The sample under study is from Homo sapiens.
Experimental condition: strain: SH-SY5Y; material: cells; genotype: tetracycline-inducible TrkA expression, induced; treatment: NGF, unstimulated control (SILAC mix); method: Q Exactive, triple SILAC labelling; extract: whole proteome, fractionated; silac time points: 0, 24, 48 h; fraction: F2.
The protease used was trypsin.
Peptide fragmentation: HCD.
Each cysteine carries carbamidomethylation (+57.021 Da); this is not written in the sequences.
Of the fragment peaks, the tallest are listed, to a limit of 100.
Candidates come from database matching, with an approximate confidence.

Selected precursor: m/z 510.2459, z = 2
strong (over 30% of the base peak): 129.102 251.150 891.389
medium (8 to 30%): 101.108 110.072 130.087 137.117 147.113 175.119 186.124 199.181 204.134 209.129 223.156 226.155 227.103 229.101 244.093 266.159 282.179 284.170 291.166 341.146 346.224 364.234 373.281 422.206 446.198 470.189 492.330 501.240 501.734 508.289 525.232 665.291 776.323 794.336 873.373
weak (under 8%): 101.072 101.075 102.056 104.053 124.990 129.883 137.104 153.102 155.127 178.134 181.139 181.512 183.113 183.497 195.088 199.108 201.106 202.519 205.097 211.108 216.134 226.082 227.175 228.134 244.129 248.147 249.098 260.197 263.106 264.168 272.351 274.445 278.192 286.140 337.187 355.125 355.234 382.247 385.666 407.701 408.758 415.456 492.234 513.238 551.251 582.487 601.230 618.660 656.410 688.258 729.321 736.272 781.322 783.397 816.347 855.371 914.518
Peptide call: KPENEMSGK
How sure: 0.99
Modified residues: none | Molecular formula: C41H70N12O16S | Calculated monoisotopic mass: 1018.4753 Da | Error: +1.9 ppm | Protein's organism: Homo sapiens | Measured neutral mass: 1018.477 Da | Order not fixed by the main ion series: none
Explained peaks:
101.108	a1
102.056	immonium E
104.053	immonium M
129.102	y1-18
130.087	y1-17
147.113	y1
186.124	y2-18
199.108	int. PE-28
204.134	y2
209.129	b2-17
226.082	int. EN-18
226.155	b2
227.103	int. PE
244.093	int. EN
291.166	y3
337.187	b3-18
341.146	int. PEN
422.206	y4
446.198	y8^2
470.189	int. PENE
501.240	p-18^2
501.734	p-17^2
551.251	y5
601.230	int. PENEM
665.291	y6
688.258	int. PENEMS
729.321	b6
776.323	y7-18
794.336	y7
855.371	b8-18
873.373	b8
891.389	y8